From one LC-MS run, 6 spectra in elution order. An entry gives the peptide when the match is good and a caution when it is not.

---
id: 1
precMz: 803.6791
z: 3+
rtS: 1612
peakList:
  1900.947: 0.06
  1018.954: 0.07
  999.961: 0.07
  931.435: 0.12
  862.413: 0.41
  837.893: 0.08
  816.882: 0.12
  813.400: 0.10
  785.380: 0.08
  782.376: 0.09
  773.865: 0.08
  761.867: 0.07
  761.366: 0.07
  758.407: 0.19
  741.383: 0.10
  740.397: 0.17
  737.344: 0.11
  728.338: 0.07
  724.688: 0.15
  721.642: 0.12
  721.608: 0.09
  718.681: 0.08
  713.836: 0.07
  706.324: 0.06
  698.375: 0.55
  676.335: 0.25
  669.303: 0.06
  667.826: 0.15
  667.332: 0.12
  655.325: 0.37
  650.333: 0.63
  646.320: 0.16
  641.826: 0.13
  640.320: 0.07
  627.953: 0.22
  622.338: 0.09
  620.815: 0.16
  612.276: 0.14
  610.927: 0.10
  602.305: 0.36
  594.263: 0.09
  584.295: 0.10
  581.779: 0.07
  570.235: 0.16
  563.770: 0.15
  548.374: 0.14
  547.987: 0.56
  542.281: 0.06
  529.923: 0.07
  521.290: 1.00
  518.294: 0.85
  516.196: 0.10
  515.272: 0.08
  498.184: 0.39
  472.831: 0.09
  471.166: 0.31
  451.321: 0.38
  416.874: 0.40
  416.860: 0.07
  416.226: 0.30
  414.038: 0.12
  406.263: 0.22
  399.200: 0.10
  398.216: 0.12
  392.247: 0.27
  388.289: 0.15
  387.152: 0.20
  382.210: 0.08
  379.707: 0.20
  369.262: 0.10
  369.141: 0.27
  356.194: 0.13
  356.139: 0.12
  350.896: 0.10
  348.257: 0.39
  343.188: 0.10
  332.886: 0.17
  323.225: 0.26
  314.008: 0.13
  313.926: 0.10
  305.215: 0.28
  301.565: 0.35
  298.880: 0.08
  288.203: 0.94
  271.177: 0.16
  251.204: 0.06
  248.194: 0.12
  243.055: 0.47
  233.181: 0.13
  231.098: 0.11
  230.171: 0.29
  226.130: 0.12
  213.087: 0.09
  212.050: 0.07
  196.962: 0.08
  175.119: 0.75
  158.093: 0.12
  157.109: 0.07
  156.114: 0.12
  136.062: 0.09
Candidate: [TMTpro]-TDEPDS[Phospho]PSS[Phospho]RDWRPGSR
Chance of being right: 0.55
Alternative assignments: [TMTpro]-TDEPDS[Phospho]PS[Phospho]SRDWRPGSR 0.40
Too few site-determining ions to place the modification firmly.
Peak identities (top candidate): 175.119 = y1; 416.226 = y4; 758.407 = y6; 379.707 = y6 2+; 515.272 = y8 2+; 406.263 = b1; 521.290 = b2; 650.333 = b3; 862.413 = b5; 157.109 = y1-H2O; 158.093 = y1-NH3; 398.216 = y4-H2O; 399.200 = y4-NH3; 740.397 = y6-H2O; 741.383 = y6-NH3; 641.826 = y11-H3PO4 2+; 931.435 = b6-H3PO4; 622.338 = a3; 305.215 = whole tag

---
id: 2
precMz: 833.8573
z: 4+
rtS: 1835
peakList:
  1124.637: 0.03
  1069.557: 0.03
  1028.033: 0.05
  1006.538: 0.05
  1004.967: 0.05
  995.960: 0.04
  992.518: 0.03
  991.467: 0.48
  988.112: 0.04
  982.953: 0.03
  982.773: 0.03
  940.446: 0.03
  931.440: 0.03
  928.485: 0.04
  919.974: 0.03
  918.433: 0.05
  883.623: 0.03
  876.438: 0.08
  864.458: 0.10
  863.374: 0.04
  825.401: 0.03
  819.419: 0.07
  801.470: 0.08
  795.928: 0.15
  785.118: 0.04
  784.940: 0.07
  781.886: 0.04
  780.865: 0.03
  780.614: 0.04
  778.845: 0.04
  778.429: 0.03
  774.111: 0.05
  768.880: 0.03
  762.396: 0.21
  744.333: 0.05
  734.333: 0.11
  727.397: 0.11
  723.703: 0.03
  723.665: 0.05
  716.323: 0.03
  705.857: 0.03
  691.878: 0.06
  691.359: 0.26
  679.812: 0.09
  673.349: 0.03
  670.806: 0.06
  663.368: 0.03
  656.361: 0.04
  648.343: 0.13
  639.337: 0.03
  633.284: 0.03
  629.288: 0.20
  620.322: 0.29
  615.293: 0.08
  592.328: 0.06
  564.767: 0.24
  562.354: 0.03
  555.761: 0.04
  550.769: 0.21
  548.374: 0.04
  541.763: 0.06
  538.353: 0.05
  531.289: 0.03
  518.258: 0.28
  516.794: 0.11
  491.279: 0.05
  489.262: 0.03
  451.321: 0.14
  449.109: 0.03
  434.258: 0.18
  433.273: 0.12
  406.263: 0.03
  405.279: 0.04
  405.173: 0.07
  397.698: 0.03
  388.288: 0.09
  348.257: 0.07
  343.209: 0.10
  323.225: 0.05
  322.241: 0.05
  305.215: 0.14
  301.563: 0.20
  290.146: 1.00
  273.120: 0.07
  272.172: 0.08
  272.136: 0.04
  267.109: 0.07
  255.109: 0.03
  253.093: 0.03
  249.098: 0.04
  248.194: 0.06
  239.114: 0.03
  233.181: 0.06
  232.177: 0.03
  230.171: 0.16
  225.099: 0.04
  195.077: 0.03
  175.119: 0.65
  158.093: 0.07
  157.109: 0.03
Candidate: [TMTpro]-EGEAAGGDHETES[Phospho]TS[Phospho]DK[TMTpro]ETDIDDR
Chance of being right: 0.50
Alternative assignments: [TMTpro]-EGEAAGGDHETES[Phospho]T[Phospho]SDK[TMTpro]ETDIDDR 0.25; [TMTpro]-EGEAAGGDHETEST[Phospho]S[Phospho]DK[TMTpro]ETDIDDR 0.10; [TMTpro]-EGEAAGGDHET[Phospho]ESTS[Phospho]DK[TMTpro]ETDIDDR 0.05
Too few site-determining ions to place the modification firmly.
Peak identities (top candidate): 175.119 = y1; 290.146 = y2; 405.173 = y3; 518.258 = y4; 633.284 = y5; 734.333 = y6; 863.374 = y7; 648.343 = y8 2+; 705.857 = y9 2+; 434.258 = b1; 491.279 = b2; 620.322 = b3; 691.359 = b4; 762.396 = b5; 819.419 = b6; 876.438 = b7; 991.467 = b8; 564.767 = b9 2+; 629.288 = b10 2+; 679.812 = b11 2+; 744.333 = b12 2+; 157.109 = y1-H2O; 158.093 = y1-NH3; 272.136 = y2-H2O; 273.120 = y2-NH3; 716.323 = y6-H2O; 639.337 = y8-H2O 2+; 673.349 = b4-H2O; 555.761 = b9-H2O 2+; 670.806 = b11-H2O 2+; 778.845 = b13-H3PO4 2+; 406.263 = a1; 592.328 = a3; 663.368 = a4; 225.099 = internal-DH-CO; 239.114 = internal-HE-CO; 249.098 = internal-HE-H2O; 253.093 = internal-DH; 267.109 = internal-HE; 562.354 = internal-K[TMTpro]E; 778.429 = internal-DK[TMTpro]ET; 305.215 = whole tag

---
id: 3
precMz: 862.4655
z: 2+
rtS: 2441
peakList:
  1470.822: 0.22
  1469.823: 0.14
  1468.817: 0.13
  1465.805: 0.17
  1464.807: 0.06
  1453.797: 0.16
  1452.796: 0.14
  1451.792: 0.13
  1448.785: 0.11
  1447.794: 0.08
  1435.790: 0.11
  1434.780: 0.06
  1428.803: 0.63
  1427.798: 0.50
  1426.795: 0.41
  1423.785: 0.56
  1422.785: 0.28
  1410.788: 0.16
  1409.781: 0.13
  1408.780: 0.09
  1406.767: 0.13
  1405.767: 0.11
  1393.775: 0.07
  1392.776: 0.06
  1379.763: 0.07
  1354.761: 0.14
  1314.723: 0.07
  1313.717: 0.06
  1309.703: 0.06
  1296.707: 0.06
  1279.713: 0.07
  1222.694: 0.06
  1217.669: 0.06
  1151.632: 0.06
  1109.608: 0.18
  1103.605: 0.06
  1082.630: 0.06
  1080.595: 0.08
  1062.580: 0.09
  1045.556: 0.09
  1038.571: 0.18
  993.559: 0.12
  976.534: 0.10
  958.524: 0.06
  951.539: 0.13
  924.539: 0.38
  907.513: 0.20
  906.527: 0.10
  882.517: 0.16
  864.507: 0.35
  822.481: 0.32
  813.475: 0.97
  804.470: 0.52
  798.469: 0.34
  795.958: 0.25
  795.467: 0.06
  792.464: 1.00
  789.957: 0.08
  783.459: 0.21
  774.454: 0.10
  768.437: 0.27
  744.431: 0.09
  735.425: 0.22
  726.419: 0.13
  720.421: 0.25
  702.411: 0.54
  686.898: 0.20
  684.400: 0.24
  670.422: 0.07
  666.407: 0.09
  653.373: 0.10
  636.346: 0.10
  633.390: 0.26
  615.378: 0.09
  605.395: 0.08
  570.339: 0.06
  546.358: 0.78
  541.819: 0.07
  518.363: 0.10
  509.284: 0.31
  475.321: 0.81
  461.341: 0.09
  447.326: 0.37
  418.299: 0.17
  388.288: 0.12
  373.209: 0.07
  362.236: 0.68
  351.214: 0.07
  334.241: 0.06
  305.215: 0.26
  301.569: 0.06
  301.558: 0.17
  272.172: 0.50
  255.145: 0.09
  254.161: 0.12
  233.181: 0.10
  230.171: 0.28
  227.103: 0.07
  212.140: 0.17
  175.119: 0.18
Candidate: [TMTpro]-GLASS[Phospho]PTGGALRPR
Chance of being right: 0.98
Bond coverage: 7 of 13 | Order not fixed by the main ion series: P6-R12
Peak identities: 175.119 = y1; 272.172 = y2; 924.539 = y9; 362.236 = b1; 475.321 = b2; 546.358 = b3; 633.390 = b4; 254.161 = y2-H2O; 255.145 = y2-NH3; 906.527 = y9-H2O; 907.513 = y9-NH3; 993.559 = y10-H3PO4; 1080.595 = y11-H3PO4; 1151.632 = y12-H3PO4; 615.378 = b4-H2O; 702.411 = b5-H3PO4; 726.419 = b13-H3PO4 2+; 334.241 = a1; 447.326 = a2; 518.363 = a3; 605.395 = a4; 813.475 = p-H3PO4 2+; 305.215 = whole tag

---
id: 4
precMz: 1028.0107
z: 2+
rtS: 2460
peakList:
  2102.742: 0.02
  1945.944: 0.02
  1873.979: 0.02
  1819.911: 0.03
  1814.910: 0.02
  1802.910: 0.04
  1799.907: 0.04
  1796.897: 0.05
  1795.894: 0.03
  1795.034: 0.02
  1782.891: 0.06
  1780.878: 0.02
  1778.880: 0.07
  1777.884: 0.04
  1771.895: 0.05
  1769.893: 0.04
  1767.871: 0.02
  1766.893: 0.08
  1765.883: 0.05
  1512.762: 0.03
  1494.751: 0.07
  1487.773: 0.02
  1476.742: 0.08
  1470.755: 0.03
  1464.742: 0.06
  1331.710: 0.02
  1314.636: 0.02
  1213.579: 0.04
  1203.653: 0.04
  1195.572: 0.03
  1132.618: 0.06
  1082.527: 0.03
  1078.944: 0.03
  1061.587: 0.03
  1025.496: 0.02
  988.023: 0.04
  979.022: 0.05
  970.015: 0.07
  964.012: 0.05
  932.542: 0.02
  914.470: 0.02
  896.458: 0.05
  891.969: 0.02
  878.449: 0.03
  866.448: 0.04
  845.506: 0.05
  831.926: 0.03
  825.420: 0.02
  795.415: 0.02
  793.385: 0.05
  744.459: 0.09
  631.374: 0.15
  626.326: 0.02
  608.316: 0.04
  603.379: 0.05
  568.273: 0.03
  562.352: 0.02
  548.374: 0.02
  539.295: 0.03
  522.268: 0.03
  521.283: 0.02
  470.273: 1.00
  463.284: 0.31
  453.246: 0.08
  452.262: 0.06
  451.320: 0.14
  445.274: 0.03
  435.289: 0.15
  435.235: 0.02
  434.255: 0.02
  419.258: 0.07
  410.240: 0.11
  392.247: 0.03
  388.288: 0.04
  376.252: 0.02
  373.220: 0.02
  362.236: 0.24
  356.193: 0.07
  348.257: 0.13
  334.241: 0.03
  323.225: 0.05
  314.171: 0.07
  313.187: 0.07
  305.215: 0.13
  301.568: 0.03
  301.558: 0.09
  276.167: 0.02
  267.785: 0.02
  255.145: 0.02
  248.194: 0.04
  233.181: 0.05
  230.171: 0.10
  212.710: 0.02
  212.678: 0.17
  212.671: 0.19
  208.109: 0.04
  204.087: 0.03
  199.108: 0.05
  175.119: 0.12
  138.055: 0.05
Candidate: [TMTpro]-GTPALTSEAAQSS[Phospho]PPTR
Chance of being right: 0.95
Bond coverage: 14 of 16 | Order not fixed by the main ion series: P3-A4, S12-S13
Peak identities: 175.119 = y1; 276.167 = y2; 373.220 = y3; 470.273 = y4; 362.236 = b1; 463.284 = b2; 631.374 = b4; 744.459 = b5; 845.506 = b6; 932.542 = b7; 1061.587 = b8; 1132.618 = b9; 1203.653 = b10; 1331.710 = b11; 356.193 = y3-NH3; 452.262 = y4-H2O; 453.246 = y4-NH3; 539.295 = y5-H3PO4; 626.326 = y6-H3PO4; 825.420 = y8-H3PO4; 896.458 = y9-H3PO4; 1025.496 = y10-H3PO4; 1213.579 = y12-H3PO4; 1494.751 = y15-H3PO4; 445.274 = b2-H2O; 1487.773 = b13-H3PO4; 334.241 = a1; 435.289 = a2; 603.379 = a4; 979.022 = p-H3PO4 2+; 199.108 = internal-TP; 305.215 = whole tag

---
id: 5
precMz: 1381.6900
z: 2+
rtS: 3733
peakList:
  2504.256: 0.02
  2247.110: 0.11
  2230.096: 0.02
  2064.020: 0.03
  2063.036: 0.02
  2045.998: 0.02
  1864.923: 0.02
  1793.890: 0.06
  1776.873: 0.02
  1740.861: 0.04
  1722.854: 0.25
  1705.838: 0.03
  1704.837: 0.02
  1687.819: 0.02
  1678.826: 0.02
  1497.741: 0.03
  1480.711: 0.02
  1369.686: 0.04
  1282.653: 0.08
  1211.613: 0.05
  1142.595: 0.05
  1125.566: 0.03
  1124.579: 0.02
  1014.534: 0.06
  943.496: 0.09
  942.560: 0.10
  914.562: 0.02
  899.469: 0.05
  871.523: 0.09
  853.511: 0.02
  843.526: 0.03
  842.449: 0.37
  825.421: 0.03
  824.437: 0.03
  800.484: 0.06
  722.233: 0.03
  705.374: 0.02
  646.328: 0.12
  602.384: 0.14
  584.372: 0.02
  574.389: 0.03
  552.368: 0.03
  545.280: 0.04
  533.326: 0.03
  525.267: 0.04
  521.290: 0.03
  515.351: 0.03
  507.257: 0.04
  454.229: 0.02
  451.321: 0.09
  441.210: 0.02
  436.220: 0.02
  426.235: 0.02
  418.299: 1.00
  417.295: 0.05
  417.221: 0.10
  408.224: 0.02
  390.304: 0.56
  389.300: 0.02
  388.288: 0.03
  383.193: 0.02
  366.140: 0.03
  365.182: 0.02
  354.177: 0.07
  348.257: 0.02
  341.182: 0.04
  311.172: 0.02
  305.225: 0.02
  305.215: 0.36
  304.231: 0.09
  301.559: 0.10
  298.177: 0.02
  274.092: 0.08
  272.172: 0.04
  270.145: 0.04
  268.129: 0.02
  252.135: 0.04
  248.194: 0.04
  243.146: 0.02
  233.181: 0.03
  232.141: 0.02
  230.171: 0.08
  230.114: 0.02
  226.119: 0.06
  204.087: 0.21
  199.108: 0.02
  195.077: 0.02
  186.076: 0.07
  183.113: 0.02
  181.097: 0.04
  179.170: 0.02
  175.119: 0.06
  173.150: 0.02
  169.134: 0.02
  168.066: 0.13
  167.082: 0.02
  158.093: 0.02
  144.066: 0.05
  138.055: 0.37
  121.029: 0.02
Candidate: [TMTpro]-LPSPTAAPQQSAS[Phospho]QATPVTQGQGR
Chance of being right: 0.95
Bond coverage: 15 of 23 | Order not fixed by the main ion series: P4-T5, P8-S13, P17-V18, G21-Q22
Peak identities: 175.119 = y1; 232.141 = y2; 417.221 = y4; 545.280 = y5; 646.328 = y6; 842.449 = y8; 943.496 = y9; 1014.534 = y10; 1142.595 = y11; 418.299 = b1; 515.351 = b2; 602.384 = b3; 800.484 = b5; 871.523 = b6; 942.560 = b7; 158.093 = y1-NH3; 824.437 = y8-H2O; 825.421 = y8-NH3; 1124.579 = y11-H2O; 1125.566 = y11-NH3; 1211.613 = y12-H3PO4; 1282.653 = y13-H3PO4; 1369.686 = y14-H3PO4; 1497.741 = y15-H3PO4; 1722.854 = y17-H3PO4; 1793.890 = y18-H3PO4; 1864.923 = y19-H3PO4; 2063.036 = y21-H3PO4; 2247.110 = y23-H3PO4; 584.372 = b3-H2O; 853.511 = b6-H2O; 390.304 = a1; 574.389 = a3; 843.526 = a6; 914.562 = a7; 181.097 = internal-PT-H2O; 199.108 = internal-PT; 226.119 = internal-PQ; 230.114 = internal-TQ; 252.135 = internal-PTA-H2O; 270.145 = internal-PTA; 298.177 = internal-TPV; 341.182 = internal-PTAA; 354.177 = internal-PQQ; 383.193 = internal-PSPT; 426.235 = internal-PVTQ; 441.210 = internal-PQQS; 454.229 = internal-PSPTA; 525.267 = internal-PSPTAA; 305.215 = whole tag

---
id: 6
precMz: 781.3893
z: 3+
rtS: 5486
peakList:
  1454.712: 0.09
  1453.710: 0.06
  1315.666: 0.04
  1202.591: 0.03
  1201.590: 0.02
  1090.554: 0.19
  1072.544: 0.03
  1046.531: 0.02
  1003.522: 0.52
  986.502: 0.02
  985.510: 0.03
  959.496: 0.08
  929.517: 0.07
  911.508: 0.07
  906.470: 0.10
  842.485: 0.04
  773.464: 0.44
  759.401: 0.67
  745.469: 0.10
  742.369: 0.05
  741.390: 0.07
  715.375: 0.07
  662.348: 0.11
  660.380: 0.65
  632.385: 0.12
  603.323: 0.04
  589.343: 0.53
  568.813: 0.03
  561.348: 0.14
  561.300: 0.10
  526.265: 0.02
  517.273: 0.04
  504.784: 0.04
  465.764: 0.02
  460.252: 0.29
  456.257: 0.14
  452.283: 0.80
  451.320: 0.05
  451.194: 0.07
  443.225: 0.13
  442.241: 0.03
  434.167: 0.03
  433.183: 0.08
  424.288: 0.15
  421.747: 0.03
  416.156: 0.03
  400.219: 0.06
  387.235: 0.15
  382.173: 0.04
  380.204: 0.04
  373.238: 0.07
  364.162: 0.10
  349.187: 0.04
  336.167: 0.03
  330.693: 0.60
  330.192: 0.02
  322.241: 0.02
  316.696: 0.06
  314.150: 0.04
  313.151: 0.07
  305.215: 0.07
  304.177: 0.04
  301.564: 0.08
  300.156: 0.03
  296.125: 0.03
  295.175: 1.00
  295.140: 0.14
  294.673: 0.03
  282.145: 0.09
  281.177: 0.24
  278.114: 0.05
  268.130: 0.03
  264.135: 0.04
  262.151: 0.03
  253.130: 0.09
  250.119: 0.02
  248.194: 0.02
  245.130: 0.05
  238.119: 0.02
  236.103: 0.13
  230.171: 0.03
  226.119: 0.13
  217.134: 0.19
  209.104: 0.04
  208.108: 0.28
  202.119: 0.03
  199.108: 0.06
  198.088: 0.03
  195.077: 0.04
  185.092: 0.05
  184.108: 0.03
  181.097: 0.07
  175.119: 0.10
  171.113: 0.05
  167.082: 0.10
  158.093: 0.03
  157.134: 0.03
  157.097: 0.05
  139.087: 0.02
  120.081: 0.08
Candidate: [TMTpro]-FHALS[Phospho]SPQSPFPTTPTSR
Chance of being right: 0.65
Alternative assignments: [TMTpro]-FHALSS[Phospho]PQSPFPTTPTSR 0.35
Too few site-determining ions to place the modification firmly.
Peak identities (top candidate): 175.119 = y1; 262.151 = y2; 460.252 = y4; 561.300 = y5; 662.348 = y6; 759.401 = y7; 380.204 = y7 2+; 906.470 = y8; 1003.522 = y9; 1090.554 = y10; 1315.666 = y12; 452.283 = b1; 589.343 = b2; 295.175 = b2 2+; 660.380 = b3; 330.693 = b3 2+; 773.464 = b4; 387.235 = b4 2+; 158.093 = y1-NH3; 442.241 = y4-H2O; 443.225 = y4-NH3; 741.390 = y7-H2O; 742.369 = y7-NH3; 985.510 = y9-H2O; 986.502 = y9-NH3; 1072.544 = y10-H2O; 1201.590 = y11-NH3; 842.485 = b5-H3PO4; 421.747 = b5-H3PO4 2+; 929.517 = b6-H3PO4; 424.288 = a1; 561.348 = a2; 632.385 = a3; 745.469 = a4; 157.097 = internal-SP-CO; 167.082 = internal-SP-H2O; 171.113 = internal-PT-CO; 181.097 = internal-PT-H2O; 185.092 = internal-SP; 199.108 = internal-PT; 209.104 = internal-HA; 217.134 = internal-PF-CO; 226.119 = internal-PQ; 245.130 = internal-PF; 282.145 = internal-PTT-H2O; 295.140 = internal-SPQ-H2O; 300.156 = internal-PTT; 313.151 = internal-SPQ; 120.081 = imm(F); 305.215 = whole tag; 1202.591 = y11-NH3 isotope

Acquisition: The specimen is from Mus musculus. Sample conditions: material: brain. Proteins were digested with trypsin. Acquired on Q Exactive HF with HCD.